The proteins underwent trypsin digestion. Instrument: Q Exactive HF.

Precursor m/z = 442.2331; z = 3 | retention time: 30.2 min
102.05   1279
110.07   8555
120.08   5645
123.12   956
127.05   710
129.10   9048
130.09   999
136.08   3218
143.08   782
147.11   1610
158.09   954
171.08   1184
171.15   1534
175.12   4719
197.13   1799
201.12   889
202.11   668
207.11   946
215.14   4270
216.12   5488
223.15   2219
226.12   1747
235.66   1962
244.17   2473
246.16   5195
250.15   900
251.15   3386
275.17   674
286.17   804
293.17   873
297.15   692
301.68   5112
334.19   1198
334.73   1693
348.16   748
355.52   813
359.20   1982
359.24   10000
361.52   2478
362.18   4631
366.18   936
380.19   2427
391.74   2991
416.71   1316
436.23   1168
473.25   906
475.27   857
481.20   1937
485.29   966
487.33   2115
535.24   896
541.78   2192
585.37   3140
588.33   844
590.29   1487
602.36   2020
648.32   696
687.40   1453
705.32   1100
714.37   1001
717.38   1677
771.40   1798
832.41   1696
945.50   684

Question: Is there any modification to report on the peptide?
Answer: Yes. Present: deamidation on N6 and deamidation on N7.

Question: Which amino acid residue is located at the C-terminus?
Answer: Arginine, written R.

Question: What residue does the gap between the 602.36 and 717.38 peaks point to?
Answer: It works out to 115.02, which fits asparagine (N) with deamidation (residue mass 115.03).

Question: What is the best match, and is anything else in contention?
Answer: ELHLDN[+0.9840]N[+0.9840]KLAR
Est. probability: 99%

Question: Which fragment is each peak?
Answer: 359.24 (y3), 110.07 (immonium H), 246.16 (y2), 301.68 (y5 2+), 175.12 (y1), 362.18 (b3-H2O), 215.14 (a2), 251.15 (internal LH), 361.52 (y9 3+), 244.17 (y4 2+), 380.19 (b3), 223.15 (internal LH-CO), 541.78 (y9 2+), 487.33 (y4), 602.36 (y5), 359.20 (y6 2+), 235.66 (y4-NH3 2+), 481.20 (internal HLDN[+0.9840]), 832.41 (y7), 717.38 (y6), 590.29 (b5-H2O), 416.71 (y7 2+), 102.05 (a1), 436.23 (precursor-H2O 3+), 705.32 (b6-H2O), 158.09 (y1-NH3), 366.18 (internal HLD), 473.25 (y8 2+), 293.17 (y5-NH3 2+), 475.27 (b4-H2O), 945.50 (y8)